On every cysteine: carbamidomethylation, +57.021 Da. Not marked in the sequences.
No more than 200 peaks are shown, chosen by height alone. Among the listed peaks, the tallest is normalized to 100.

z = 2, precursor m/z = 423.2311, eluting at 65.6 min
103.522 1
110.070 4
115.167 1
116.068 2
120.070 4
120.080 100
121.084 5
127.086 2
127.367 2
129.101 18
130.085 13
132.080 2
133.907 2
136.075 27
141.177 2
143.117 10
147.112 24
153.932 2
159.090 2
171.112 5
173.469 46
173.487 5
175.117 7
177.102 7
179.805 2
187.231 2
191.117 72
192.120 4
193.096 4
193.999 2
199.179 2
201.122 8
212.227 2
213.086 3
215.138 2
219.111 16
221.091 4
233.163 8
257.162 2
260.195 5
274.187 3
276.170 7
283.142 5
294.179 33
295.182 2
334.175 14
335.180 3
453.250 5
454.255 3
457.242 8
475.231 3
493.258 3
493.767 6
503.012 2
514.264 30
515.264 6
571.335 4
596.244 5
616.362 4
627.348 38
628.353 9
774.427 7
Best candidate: AFLGYFK - 0.99
Calculated monoisotopic mass: 844.4483 Da
Error: -0.8 ppm
Matched intensity: 72%
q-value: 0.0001
Observed mass: 844.448 Da
Fragment annotation:
imm F: 120.080
imm F iso1: 121.084
y1-H2O: 129.101
y1-NH3: 130.085
imm Y: 136.075
int. LG-CO: 143.117
y1: 147.112
int. LG: 171.112
a2: 191.117
a2 iso1: 192.120
int. GY-CO: 193.096
b2: 219.111
int. GY: 221.091
y2-H2O: 276.170
y2: 294.179
y2 iso1: 295.182
int. LGY: 334.175
int. LGY iso1: 335.180
y3: 457.242
y4: 514.264
y4 iso1: 515.264
y5: 627.348
y5 iso1: 628.353

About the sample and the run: Sample from Labeo rohita. Sample details: material: intestine tissue; treatment: vehicle (PBS injection); time: 48 hours post infection. The sample was digested using trypsin. Fragmentation: HCD; instrument: Orbitrap Fusion.